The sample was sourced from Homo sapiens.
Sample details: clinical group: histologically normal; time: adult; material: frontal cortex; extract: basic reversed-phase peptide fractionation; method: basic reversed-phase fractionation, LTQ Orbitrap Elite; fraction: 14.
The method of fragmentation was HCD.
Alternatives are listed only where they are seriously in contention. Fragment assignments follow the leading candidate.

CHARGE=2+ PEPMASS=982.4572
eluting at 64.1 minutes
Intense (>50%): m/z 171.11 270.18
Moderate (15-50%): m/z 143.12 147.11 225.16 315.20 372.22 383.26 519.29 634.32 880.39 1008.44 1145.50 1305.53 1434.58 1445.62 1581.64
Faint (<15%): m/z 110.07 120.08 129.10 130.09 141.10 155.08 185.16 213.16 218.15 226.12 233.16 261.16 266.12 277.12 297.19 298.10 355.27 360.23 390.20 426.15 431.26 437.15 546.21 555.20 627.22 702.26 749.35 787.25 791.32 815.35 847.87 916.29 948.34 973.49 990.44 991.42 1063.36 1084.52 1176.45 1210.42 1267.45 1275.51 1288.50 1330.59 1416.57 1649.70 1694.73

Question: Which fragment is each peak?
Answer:
m/z 147.11: y1
m/z 218.15: y2
m/z 315.20: y3
m/z 372.22: y4
m/z 519.29: y5
m/z 634.32: y6
m/z 749.35: y7
m/z 880.39: y8
m/z 1008.44: y9
m/z 1145.50: y10
m/z 1305.53: y11
m/z 1434.58: y12
m/z 1581.64: y13
m/z 791.32: y13²⁺
m/z 1694.73: y14
m/z 847.87: y14²⁺
m/z 171.11: b2
m/z 270.18: b3
m/z 383.26: b4
m/z 1084.52: b9
m/z 1330.59: b11
m/z 1445.62: b12
m/z 1649.70: b14
m/z 129.10: y1-H2O
m/z 130.09: y1-NH3
m/z 297.19: y3-H2O
m/z 990.44: y9-H2O
m/z 991.42: y9-NH3
m/z 1288.50: y11-NH3
m/z 1416.57: y12-H2O
m/z 143.12: a2
m/z 355.27: a4
m/z 155.08: int(GP)
m/z 185.16: int(VL-CO)
m/z 213.16: int(VL)
m/z 226.12: int(GPA)
m/z 233.16: int(LF-CO)
m/z 261.16: int(LF)
m/z 266.12: int(HQ)
m/z 277.12: int(FE)
m/z 298.10: int(C[+57.0215]H)
m/z 360.23: int(VLF)
m/z 390.20: int(LFE)
m/z 426.15: int(C[+57.0215]HQ)
m/z 437.15: int(FEC[+57.0215])
m/z 555.20: int(EC[+57.0215]HQ)
m/z 110.07: H immonium
m/z 120.08: F immonium

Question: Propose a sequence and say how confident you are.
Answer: AVVLFEC[+57.0215]HQMDDFGPAK (prob. 0.99)